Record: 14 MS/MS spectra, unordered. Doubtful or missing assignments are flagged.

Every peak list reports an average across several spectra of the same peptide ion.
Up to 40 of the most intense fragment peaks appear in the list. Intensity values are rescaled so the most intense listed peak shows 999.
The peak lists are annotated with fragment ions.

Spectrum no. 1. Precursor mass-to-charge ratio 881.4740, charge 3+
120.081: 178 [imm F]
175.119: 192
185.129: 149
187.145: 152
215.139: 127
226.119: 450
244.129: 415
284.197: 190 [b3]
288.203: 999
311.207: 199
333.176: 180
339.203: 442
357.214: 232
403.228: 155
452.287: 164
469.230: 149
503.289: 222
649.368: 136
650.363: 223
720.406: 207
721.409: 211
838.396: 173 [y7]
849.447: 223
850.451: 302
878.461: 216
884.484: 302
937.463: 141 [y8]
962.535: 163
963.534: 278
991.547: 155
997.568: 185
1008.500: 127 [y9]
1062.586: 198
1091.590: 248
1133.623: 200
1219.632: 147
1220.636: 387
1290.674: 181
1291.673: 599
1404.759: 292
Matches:
1. IVALFPEELVPAVQQAVAEQYEAK | 0.60

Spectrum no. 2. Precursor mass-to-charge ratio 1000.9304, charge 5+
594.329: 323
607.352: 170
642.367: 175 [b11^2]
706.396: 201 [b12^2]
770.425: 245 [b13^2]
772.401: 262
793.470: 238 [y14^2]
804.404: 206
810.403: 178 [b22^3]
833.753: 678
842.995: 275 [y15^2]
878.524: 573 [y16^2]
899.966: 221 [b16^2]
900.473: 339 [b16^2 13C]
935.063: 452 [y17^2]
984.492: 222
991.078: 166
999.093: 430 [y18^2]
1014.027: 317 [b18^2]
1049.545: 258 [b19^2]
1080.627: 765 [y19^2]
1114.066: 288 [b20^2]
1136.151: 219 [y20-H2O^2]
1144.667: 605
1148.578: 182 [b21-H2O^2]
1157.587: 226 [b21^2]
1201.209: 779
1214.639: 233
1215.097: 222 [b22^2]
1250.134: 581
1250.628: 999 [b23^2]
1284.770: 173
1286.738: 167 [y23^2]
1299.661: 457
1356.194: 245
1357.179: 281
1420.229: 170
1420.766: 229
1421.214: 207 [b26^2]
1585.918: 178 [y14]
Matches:
1. IRELHHAIELAQQSGDLDAESN(deam)AVLQ(deam)YQIAVTEAAHNVVLLHLLR | 0.90

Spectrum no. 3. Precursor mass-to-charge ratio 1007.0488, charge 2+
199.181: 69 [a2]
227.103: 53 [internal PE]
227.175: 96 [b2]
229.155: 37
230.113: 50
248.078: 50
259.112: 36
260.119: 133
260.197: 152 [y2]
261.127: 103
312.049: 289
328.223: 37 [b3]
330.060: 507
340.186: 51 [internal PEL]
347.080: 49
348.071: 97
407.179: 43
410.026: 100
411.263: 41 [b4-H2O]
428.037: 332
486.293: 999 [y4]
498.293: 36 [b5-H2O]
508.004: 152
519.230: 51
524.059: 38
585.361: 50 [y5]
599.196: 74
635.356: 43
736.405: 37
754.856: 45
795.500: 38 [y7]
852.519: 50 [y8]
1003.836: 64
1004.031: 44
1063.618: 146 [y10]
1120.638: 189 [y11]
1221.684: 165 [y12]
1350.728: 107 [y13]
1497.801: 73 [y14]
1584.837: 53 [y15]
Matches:
1. ILTTSFETGPNGPLVPELK | 0.99

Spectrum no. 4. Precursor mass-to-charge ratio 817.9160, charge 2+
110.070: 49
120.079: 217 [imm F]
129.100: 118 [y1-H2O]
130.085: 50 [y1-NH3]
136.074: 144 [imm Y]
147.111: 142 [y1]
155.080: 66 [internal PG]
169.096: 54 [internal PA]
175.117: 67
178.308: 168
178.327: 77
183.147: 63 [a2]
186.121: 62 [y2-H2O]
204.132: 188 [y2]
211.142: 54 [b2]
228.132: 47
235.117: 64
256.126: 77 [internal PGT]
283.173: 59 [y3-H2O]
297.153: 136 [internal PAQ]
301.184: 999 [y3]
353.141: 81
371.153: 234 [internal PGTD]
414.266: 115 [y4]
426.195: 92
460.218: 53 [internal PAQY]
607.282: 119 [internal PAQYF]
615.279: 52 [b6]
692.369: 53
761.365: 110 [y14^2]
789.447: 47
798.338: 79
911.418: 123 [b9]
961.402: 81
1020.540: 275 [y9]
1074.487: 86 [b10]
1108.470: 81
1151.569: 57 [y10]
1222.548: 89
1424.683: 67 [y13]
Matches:
1. IPGTDMPAQYFLPGK | 0.99

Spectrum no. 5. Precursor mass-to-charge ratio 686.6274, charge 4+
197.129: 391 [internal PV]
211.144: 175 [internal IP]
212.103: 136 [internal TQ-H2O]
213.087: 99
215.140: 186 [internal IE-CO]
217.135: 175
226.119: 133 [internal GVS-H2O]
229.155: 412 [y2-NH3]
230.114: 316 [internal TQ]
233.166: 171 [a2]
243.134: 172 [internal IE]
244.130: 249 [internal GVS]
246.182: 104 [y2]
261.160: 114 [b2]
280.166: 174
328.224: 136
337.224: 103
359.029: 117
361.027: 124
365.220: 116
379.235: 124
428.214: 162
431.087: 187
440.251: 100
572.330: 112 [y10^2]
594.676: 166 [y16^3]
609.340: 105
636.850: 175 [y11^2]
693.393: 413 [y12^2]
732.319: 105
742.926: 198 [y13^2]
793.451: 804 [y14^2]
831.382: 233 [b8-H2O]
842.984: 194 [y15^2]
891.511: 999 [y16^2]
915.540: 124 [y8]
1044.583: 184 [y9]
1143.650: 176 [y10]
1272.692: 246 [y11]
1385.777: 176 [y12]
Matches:
1. IFTEDGVSIPVTVIEVEANRVTQVK | 0.90

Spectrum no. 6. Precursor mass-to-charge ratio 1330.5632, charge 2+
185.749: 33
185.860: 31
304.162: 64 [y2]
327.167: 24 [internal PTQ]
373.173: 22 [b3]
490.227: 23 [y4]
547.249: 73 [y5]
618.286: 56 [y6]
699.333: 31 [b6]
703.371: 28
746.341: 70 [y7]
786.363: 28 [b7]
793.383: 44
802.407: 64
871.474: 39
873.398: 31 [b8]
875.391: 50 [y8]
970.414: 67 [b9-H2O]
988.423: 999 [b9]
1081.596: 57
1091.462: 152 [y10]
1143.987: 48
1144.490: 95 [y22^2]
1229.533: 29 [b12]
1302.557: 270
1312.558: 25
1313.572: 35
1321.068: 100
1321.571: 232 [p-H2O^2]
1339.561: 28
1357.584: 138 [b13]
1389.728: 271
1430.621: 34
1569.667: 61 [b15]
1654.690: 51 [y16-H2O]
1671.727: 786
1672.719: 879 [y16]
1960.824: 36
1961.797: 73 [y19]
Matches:
1. KDEPTQSSDPGSQPN(deam)SEEQAGGEER | 0.99

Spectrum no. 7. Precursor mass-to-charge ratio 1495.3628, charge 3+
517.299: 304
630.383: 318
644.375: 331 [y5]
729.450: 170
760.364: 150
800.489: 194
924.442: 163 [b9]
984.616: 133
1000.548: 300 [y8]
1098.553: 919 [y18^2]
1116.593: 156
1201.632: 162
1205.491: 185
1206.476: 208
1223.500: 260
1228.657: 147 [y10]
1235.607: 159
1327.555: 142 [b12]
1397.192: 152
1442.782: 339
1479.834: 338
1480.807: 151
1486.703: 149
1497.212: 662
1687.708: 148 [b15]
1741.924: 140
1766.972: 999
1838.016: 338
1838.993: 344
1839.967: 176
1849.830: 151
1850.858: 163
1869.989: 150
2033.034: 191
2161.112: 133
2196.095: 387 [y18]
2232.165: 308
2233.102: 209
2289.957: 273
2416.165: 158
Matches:
1. IQSGGC(cam)AIHC(cam)QDC(cam)SISQLC(cam)IPFTLNEHELDQLDNIIER | 0.60

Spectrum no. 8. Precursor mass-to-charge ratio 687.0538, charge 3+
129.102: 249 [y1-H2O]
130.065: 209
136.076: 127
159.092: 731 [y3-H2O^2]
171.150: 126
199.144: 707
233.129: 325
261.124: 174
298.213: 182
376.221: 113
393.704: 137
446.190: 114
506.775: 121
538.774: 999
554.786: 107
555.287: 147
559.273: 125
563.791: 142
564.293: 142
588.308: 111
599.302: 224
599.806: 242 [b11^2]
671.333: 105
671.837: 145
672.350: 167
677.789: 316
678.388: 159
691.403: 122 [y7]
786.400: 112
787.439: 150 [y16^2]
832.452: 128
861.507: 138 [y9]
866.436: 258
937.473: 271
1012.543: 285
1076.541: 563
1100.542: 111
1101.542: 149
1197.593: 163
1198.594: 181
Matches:
1. KDELPKVM(ox)AGLGIAVVSTSK | 0.60

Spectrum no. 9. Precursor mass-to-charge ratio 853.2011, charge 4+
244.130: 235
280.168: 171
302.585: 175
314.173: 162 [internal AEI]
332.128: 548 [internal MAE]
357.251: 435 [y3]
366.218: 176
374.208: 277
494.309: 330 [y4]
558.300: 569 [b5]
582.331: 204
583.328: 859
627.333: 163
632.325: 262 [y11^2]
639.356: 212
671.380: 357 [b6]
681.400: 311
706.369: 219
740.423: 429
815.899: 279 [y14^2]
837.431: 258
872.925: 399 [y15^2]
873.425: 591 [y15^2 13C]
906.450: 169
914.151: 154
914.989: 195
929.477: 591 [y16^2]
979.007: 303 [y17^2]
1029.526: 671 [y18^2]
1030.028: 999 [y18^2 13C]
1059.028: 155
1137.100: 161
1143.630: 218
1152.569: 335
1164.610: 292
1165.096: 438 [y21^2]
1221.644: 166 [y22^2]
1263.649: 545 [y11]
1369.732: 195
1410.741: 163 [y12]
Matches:
1. IIMAEIPSLLGN(deam)VTVINGYFPQGESRDHPIK | 0.90

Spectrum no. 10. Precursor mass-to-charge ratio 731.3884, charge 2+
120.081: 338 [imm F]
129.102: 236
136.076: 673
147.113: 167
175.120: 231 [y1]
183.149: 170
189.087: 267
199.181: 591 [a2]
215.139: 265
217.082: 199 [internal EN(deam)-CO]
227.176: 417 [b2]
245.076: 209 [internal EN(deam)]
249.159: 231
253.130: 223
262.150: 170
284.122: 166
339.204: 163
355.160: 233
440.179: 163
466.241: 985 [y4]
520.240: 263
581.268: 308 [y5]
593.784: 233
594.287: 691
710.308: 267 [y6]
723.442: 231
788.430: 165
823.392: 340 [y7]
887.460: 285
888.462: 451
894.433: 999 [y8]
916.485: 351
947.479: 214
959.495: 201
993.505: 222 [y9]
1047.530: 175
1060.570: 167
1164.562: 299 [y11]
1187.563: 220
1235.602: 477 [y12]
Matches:
1. ILAGNVALEN(deam)SGFR | 0.99

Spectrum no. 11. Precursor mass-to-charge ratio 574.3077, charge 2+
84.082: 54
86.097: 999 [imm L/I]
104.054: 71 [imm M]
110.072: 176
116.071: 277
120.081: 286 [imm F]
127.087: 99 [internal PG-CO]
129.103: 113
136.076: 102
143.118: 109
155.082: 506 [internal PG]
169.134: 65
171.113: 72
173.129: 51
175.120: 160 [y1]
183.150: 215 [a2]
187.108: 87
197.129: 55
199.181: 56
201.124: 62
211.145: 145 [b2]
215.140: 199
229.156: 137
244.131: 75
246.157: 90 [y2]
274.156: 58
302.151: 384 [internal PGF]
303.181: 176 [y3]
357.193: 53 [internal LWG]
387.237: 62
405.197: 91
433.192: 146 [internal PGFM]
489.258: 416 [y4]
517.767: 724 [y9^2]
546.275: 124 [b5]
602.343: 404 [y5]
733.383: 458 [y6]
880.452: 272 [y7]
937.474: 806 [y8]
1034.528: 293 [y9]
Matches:
1. IPGFMLWGAR | 0.99

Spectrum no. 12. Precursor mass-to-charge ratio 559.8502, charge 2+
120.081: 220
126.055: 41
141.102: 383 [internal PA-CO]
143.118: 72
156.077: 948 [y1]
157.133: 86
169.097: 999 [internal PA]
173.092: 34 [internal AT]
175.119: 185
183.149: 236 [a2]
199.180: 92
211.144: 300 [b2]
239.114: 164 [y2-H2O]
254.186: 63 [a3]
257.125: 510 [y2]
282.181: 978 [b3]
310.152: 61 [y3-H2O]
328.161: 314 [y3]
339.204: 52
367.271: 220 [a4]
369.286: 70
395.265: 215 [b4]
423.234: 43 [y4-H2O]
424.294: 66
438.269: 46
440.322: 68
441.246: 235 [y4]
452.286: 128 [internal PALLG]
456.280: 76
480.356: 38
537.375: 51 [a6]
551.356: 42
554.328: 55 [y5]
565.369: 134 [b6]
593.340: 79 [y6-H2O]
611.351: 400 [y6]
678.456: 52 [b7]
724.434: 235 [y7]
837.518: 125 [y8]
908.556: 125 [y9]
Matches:
1. IPALLGILATH | 0.99

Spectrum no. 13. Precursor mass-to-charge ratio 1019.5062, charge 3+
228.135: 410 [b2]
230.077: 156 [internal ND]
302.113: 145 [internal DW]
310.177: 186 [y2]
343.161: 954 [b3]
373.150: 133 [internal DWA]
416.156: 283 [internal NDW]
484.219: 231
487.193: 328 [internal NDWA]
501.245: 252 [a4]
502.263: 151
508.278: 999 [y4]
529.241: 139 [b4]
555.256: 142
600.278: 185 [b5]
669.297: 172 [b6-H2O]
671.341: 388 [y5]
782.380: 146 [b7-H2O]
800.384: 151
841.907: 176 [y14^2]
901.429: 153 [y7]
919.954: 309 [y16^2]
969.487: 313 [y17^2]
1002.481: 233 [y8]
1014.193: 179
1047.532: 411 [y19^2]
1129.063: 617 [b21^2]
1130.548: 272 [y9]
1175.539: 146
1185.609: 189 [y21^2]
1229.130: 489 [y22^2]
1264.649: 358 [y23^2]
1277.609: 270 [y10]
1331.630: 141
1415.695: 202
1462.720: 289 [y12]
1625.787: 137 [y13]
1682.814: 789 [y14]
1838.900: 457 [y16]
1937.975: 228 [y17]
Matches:
1. INDWASIYGVVGVGYGKFQTTEYPTYK | 0.99

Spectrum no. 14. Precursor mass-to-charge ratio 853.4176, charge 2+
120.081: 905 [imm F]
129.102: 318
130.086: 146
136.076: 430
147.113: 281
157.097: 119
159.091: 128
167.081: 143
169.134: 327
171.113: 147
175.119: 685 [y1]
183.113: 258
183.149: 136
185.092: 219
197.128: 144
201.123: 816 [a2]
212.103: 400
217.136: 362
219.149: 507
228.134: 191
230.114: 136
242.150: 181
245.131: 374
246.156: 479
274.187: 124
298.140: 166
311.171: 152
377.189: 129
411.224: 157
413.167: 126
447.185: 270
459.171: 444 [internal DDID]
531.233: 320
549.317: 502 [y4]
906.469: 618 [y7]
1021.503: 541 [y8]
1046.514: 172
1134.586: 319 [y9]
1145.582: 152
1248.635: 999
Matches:
1. IDDIDLN(deam)LEDFVQR | 0.85

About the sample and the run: The sample was sourced from Escherichia coli. The spectra were recorded with HCD fragmentation.